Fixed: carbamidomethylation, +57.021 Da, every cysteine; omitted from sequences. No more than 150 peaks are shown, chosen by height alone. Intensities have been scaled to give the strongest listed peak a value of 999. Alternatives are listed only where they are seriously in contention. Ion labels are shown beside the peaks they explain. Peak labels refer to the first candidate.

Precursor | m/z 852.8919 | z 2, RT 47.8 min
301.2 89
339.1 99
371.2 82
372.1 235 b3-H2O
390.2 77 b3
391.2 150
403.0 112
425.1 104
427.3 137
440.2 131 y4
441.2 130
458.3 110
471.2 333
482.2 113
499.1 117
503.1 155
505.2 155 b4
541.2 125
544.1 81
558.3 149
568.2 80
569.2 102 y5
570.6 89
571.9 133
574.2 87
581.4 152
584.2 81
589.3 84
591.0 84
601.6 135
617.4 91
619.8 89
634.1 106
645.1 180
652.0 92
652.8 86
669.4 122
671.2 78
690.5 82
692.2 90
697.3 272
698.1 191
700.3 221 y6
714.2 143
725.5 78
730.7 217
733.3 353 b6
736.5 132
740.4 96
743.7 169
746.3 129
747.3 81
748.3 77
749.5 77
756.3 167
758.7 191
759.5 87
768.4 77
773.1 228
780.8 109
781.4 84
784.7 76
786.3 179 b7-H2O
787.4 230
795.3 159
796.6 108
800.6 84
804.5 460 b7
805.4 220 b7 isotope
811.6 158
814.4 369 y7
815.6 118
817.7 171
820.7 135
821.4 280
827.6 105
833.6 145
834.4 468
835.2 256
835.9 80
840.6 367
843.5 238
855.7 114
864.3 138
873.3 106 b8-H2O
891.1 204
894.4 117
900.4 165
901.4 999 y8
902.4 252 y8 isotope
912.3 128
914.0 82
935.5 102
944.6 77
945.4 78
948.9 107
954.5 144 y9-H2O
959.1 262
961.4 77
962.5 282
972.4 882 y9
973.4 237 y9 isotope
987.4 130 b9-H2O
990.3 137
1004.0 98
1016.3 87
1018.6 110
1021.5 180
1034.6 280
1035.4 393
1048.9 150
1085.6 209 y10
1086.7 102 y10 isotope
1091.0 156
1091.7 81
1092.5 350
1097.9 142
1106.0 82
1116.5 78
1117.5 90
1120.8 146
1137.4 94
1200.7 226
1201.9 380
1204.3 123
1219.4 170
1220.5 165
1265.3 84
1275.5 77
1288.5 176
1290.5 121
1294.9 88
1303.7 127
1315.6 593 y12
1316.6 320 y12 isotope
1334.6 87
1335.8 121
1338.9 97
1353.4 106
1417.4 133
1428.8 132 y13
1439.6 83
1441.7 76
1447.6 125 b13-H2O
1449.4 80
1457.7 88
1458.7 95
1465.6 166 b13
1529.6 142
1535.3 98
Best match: M(ox)EIDDLASNMETVSK(+6)
Estimated confidence: 99%
Next best: none
Molecular formula: C62[13C]6H115N17O29S2
Error: +0.2 ppm
Share of listed intensity explained: 28%
Bond coverage: 11 of 14
Organism: Mus musculus
Observed mass: 1703.769 Da
Order not fixed by the main ion series: M1-E2, T12-V13, S14-K15

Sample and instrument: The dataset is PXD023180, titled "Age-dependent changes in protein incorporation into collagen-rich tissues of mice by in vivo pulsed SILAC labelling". Species sampled: Mus musculus. Conditions of this sample: treatment: pulsed SILAC heavy lysine diet. The digesting enzyme was trypsin. Fragmentation was done with CID. Fragment m/z values are accurate only to about 0.5.